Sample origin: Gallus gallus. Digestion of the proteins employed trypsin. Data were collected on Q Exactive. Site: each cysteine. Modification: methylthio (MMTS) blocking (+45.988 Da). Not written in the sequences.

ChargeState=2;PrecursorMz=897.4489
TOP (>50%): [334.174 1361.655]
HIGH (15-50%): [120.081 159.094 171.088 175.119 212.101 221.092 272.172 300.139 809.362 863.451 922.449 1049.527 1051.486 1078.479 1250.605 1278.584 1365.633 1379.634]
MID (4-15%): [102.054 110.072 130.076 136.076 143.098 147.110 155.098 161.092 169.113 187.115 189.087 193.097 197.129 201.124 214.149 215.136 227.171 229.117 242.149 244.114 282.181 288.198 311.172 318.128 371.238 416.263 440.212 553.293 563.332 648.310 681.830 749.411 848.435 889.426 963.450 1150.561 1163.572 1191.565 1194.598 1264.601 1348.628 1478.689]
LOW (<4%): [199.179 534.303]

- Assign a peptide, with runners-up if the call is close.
  GYIVPNVELPSLCSTR, probability 99%

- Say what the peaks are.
  1361.655 (y12) | 334.174 (b3) | 809.362 (y7) | 221.092 (b2) | 175.119 (y1) | 1051.486 (y9) | 922.449 (y8) | 136.076 (imm Y) | 1150.561 (y10) | 440.212 (int PNVE) | 193.097 (a2) | 311.172 (int VPN) | 102.054 (imm E) | 1264.601 (y11)

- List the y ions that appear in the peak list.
  y1, y7, y8, y9, y10, y11 and y12.